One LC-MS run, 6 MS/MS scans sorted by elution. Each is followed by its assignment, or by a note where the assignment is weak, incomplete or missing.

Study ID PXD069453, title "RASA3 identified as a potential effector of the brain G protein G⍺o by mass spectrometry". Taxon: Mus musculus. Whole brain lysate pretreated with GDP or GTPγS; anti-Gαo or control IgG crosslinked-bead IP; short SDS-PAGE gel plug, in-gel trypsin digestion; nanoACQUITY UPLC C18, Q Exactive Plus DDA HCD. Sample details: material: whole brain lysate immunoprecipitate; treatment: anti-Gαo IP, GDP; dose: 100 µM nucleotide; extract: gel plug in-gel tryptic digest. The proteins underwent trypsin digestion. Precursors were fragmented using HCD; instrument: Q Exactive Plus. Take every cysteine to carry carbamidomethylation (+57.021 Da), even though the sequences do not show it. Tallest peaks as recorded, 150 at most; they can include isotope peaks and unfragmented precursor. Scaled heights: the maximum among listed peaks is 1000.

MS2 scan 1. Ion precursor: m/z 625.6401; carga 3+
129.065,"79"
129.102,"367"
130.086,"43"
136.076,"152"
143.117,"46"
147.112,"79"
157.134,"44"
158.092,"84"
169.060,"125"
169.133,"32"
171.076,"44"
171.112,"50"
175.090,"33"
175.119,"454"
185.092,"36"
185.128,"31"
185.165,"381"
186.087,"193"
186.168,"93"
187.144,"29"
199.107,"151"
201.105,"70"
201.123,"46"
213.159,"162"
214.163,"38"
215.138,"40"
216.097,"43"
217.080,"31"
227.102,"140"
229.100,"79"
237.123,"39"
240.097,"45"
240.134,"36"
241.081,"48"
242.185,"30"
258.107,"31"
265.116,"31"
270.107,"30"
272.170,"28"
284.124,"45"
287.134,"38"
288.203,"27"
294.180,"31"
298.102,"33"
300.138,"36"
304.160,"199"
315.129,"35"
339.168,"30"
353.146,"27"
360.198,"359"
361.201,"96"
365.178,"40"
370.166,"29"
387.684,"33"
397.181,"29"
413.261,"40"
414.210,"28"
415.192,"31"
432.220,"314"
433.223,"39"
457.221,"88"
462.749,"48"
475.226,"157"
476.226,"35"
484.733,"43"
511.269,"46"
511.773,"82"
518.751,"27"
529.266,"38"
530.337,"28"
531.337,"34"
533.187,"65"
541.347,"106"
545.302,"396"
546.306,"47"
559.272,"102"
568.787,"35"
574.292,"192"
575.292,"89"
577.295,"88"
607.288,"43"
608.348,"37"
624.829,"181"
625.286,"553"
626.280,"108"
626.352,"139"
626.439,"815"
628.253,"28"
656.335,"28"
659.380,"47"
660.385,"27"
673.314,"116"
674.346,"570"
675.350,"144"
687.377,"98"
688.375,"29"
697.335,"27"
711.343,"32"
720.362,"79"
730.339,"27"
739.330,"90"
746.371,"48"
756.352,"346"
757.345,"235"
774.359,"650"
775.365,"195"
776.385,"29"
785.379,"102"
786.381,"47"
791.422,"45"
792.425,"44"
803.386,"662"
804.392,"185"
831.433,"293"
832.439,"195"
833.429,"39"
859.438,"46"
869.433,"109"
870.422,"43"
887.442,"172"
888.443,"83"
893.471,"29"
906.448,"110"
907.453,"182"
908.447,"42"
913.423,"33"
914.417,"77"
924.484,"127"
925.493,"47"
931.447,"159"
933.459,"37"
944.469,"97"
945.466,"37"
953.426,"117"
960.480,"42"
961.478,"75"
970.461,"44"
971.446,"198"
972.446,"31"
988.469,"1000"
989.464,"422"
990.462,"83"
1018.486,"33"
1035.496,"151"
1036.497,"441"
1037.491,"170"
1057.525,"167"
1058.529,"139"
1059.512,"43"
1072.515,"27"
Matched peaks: y8 988.469, y6 803.386, b7 774.359, y5 674.346, y1 175.119, y8 13C 989.464, y4 545.302, b7-H2O 756.352, y3 432.220, y2 304.160, y8-NH3 971.446, b7 13C 775.365, internal GQ 186.087, y6 13C 804.392, b8 887.442, y7 931.447, y5 13C 675.350, b6 673.314, b8-H2O 869.433, y6-H2O 785.379, b5 559.272, b9 944.469, y7-H2O++ 457.221, y1-NH3 158.092, y8 13C2 990.462, b8 13C 888.443, y7-NH3 914.417, internal IG 171.112, a7 746.371, y4 13C 546.306, y6-H2O 13C 786.381, internal LS 201.123, internal IG-CO 143.117, internal QE-H2O 240.097, y8-H2O 970.461, b8-NH3 870.422, internal NT 216.097, internal TI 215.138, y3 13C 433.223, y2-NH3 287.134, b9 13C 945.466, internal GQE 315.129, b7++ 387.684, internal QE 258.107, y8-NH3 13C 972.446, y3-NH3 415.192, b2 242.185, internal TI-CO 187.144, y5-H2O 656.335, y3-H2O 414.210, b10 1072.515
Proposed sequence: KLSDDNTIGQEEIQQ(+0.98)R
Posterior probability: 99%
Other possibilities: none

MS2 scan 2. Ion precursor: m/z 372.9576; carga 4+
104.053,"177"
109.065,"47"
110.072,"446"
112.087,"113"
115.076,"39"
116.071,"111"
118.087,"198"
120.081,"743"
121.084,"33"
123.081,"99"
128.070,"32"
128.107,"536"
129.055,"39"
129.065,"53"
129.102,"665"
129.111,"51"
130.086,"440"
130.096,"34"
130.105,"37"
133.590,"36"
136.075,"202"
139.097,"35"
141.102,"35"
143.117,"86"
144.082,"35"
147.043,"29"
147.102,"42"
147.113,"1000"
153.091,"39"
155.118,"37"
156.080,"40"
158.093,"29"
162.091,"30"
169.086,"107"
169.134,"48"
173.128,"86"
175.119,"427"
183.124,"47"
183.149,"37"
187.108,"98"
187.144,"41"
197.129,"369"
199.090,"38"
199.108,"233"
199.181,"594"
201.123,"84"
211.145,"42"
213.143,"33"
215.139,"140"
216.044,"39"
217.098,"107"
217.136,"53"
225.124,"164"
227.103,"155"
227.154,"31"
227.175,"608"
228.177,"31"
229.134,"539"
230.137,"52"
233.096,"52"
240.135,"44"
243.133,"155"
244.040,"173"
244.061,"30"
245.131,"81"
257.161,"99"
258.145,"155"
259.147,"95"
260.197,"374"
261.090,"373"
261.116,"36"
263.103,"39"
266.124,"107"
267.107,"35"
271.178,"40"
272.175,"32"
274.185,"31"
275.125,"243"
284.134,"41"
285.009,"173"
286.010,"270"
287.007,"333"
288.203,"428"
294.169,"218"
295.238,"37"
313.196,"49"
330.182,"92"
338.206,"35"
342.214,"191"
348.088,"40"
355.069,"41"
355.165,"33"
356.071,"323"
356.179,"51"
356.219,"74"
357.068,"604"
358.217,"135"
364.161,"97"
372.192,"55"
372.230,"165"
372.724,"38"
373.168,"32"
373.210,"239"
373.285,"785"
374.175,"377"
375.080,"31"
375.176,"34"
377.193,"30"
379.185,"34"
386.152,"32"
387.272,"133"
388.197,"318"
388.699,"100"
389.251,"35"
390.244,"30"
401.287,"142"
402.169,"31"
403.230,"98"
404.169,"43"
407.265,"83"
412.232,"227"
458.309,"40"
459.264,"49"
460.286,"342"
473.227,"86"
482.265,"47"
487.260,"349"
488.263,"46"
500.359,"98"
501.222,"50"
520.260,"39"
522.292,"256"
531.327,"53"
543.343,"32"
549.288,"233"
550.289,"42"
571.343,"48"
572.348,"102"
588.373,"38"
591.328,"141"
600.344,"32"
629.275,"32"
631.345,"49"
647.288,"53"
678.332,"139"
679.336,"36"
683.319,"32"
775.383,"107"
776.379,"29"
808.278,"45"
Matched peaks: y1 147.113, y1-H2O 129.102, b2 227.175, a2 199.181, immonium H 110.072, y1-NH3 130.086, internal LME 374.175, b4 487.260, y6++ 388.197, y4 549.288, y3 412.232, immonium M 104.053, y2-NH3 258.145, y5 678.332, b3 358.217, y6 775.383, a5 572.348, y6++ 13C 388.699, y2-H2O 257.161, internal PEH 364.161, internal EII 356.219, internal PEHH 501.222, a4 459.264, b4 13C 488.263, internal EHH 404.169, y4 13C 550.289, y5 13C 679.336, internal EII-H2O 338.206, internal LME 13C 375.176, y6-H2O++ 379.185, b5 600.344, internal PEHHQ 629.275, b2 13C 228.177, y6 13C 776.379
Proposed sequence: LLMEIIPEHHQK selected as M+1
Posterior probability: 99%
Other possibilities: none

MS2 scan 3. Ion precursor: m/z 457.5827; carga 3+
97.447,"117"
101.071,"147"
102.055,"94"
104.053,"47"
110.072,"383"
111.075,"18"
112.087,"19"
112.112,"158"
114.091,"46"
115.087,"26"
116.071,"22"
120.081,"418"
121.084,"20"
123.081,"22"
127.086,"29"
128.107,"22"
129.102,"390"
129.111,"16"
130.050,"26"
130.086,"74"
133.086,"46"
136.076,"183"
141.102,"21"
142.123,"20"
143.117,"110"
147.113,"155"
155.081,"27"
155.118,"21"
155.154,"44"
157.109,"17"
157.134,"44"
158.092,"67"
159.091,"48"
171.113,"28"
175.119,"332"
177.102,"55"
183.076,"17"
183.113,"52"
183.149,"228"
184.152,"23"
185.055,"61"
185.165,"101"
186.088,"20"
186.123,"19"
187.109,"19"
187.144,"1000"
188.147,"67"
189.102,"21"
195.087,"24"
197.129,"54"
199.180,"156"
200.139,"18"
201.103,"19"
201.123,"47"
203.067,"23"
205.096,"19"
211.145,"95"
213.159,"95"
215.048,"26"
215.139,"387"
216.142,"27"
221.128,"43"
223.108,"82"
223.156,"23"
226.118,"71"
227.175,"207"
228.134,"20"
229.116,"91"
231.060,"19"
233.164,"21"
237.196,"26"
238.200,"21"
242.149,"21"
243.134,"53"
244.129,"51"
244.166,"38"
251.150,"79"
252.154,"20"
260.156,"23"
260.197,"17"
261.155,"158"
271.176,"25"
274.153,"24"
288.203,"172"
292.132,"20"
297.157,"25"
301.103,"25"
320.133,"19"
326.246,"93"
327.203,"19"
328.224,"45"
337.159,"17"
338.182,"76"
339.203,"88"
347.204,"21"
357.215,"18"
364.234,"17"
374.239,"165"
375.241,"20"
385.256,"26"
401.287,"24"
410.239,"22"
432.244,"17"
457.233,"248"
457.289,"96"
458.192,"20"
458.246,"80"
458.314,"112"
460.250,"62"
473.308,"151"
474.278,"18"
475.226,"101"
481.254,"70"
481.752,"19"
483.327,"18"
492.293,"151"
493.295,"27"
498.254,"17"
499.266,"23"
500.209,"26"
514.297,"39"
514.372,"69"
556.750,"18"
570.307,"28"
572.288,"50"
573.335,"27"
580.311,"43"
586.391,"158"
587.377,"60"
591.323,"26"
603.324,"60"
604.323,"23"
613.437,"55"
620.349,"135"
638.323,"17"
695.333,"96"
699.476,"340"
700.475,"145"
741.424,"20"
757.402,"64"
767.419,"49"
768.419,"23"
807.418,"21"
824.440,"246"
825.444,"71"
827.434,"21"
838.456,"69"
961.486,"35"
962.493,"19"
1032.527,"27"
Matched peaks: immonium F 120.081, immonium H 110.072, y1 175.119, y7 824.440, a2 183.149, y2 288.203, a1 112.112, y4 492.293, immonium Q 101.071, y5 620.349, b2 211.145, b3 339.203, y7 13C 825.444, y8++ 481.254, y1-NH3 158.092, y5-NH3 603.324, y10-NH3++ 572.288, y6 767.419, y4 13C 493.295, y9 1032.527, y2-NH3 271.176, b5++ 274.153, y6 13C 768.419, y5-NH3 13C 604.323, a2 13C 184.152, b4 410.239, y7-NH3 807.418, immonium F 13C 121.084, immonium R-NH3 112.087, y8++ 13C 481.752, immonium H 13C 111.075, internal QAH 337.159, y1-H2O 157.109
Proposed sequence: (+26.02)-LAQAHGFQGFLR
Posterior probability: 85%
Other possibilities: anything else - 15%

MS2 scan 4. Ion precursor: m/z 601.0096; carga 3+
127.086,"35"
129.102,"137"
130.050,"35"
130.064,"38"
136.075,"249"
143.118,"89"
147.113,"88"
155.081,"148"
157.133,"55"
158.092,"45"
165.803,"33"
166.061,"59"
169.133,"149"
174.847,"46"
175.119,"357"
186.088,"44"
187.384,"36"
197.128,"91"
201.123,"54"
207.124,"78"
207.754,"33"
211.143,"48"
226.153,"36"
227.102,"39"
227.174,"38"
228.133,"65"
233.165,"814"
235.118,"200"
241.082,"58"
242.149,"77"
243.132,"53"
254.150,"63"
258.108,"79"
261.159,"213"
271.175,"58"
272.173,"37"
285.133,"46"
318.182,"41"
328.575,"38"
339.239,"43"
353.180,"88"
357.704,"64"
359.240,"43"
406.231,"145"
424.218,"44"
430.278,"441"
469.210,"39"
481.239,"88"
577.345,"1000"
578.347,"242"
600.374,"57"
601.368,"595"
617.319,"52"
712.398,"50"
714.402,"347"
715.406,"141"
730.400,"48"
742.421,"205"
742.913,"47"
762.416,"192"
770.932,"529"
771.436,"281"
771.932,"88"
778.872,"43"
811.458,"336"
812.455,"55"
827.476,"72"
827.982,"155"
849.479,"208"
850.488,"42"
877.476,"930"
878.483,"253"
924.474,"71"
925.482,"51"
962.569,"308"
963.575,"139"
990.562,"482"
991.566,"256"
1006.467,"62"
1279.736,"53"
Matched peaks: y5 577.345, b8 877.476, a2 233.165, y14++ 770.932, b9 990.562, y4 430.278, y1 175.119, y6 714.402, y7 811.458, a9 962.569, y14++ 13C 771.436, b9 13C 991.566, b8 13C 878.483, y5 13C 578.347, b2 261.159, a8 849.479, y13++ 742.421, internal PH 235.118, y14-NH3++ 762.416, internal PV-CO 169.133, internal GP 155.081, y7++ 406.231, y6 13C 715.406, a9 13C 963.575, internal PV 197.128, y14++ 13C2 771.932, internal PH-CO 207.124, y15++ 827.476, y6++ 357.704, internal GPV 254.150, y2-NH3 271.175, y7 13C 812.455, internal IP 211.143, internal HF 285.133, y1-NH3 158.092, y3 359.240, a8 13C 850.488, b3 318.182, internal GP-CO 127.086
Proposed sequence: FLGPVIVEIPHFAALR with a sodium ion in place of a proton (+21.982 Da); the site is not settled
Posterior probability: 90%
Other possibilities: none

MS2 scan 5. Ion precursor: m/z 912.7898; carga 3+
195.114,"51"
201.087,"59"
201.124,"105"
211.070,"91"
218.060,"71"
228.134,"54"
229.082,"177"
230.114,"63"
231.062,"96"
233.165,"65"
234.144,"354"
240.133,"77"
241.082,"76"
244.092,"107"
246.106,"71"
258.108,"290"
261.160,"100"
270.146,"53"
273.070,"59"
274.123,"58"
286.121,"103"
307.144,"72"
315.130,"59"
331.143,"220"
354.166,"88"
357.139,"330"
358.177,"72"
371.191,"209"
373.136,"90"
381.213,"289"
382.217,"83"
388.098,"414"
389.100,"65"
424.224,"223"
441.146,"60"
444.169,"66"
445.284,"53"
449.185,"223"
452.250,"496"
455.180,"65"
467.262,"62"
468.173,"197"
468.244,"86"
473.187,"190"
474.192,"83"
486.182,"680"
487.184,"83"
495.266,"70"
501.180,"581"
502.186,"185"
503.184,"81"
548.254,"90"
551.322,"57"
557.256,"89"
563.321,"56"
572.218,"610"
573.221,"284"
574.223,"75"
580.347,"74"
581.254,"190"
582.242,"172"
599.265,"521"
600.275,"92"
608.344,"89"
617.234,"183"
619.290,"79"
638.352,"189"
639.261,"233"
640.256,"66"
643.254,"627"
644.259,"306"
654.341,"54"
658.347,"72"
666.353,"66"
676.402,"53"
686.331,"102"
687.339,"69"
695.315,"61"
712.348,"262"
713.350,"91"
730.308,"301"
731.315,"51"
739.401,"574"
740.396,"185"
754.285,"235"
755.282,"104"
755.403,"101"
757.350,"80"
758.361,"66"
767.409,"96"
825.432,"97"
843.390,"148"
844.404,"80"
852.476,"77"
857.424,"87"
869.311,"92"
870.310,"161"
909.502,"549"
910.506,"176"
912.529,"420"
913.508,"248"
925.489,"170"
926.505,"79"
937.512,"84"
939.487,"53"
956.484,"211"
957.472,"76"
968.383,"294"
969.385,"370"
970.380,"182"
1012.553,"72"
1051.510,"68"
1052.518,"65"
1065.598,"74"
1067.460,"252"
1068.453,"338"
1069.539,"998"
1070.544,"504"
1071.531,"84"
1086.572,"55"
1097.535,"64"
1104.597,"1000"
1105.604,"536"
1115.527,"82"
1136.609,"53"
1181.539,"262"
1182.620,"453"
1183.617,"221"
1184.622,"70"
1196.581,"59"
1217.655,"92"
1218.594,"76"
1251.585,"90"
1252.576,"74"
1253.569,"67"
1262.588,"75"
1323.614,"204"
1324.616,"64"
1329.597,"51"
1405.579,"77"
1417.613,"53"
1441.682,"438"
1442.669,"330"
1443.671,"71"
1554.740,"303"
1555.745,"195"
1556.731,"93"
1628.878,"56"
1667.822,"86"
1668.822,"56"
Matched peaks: y10 1069.539, b4 486.182, y7 739.401, y9 909.502, b5 599.265, y10 13C 1070.544, y4 452.250, y11 1182.620, y2 234.144, b3 357.139, b13 1554.740, y3 381.213, b6 712.348, y11 13C 1183.617, internal ICG 331.143, internal QEL 371.191, b4-H2O 468.173, b13 13C 1555.745, b5-H2O 581.254, y6 638.352, b2 229.082, y9 13C 910.506, b5-NH3 582.242, b7 825.432, b2-H2O 211.070, b6 13C 713.350, internal DQE 373.136, b14 1667.822, y3 13C 382.217, b4 13C 487.184, internal YSHD 503.184, y8 852.476, y11 13C2 1184.622, y10-H2O 1051.510, y10-H2O 13C 1052.518, b6-NH3 695.315, a2 201.087, y5 551.322, b14 13C 1668.822
Proposed sequence: (+42.01)-ADQELLLYSHDNIICGITSVAFSK
Posterior probability: 60%
Other possibilities: anything else - 40%

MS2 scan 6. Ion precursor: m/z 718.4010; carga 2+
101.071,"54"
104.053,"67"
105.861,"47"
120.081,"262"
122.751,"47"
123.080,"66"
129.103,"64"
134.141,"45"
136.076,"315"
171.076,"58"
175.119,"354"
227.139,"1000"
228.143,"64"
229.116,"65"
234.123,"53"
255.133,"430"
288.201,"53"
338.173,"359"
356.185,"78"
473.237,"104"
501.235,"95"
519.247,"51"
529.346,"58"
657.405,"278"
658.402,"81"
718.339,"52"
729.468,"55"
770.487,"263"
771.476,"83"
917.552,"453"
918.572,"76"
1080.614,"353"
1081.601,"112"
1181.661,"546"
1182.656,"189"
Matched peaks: a2 227.139, y9 1181.661, y7 917.552, b2 255.133, b3-H2O 338.173, y1 175.119, y8 1080.614, immonium Y 136.076, y5 657.405, y6 770.487, immonium F 120.081, y9 13C 1182.656, b4-H2O 501.235, b3 356.185, a2 13C 228.143, y4 529.346, immonium Q 101.071, y2 288.201, b4 519.247
Proposed sequence: (+26.02)-DITYFIQQLLR
Posterior probability: 80%
Other possibilities: anything else - 20%